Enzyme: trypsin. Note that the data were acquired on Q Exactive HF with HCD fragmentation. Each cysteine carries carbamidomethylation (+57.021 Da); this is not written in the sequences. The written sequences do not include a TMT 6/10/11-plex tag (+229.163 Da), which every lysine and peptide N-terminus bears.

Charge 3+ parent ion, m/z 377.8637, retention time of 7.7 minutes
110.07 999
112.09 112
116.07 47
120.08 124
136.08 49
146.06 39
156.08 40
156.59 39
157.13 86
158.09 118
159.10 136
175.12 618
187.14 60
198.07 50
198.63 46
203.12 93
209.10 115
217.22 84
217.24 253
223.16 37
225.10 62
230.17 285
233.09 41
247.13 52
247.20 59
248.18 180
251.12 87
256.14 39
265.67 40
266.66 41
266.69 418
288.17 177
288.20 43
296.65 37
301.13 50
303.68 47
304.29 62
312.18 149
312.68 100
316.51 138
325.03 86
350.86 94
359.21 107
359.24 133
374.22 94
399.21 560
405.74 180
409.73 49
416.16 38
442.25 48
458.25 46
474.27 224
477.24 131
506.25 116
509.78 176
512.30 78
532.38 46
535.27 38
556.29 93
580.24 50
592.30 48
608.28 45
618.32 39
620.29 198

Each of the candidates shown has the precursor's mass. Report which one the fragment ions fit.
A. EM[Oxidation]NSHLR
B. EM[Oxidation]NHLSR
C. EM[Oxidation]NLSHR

Option C, EM[Oxidation]NLSHR. b and y ions matched: 6 for A, 5 for B and 8 for C.

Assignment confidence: 0.99
Peak assignments:
y1	175.12
y2	312.18
y2^2+	156.59
y3	399.21
y4	512.30
b1	359.21
b2	506.25
b3	620.29
y1-NH3	158.09
b2-CH4SO	442.25
b3-CH4SO	556.29
a3	592.30
immonium H	110.07
immonium R-NH3	112.09
whole tag	230.17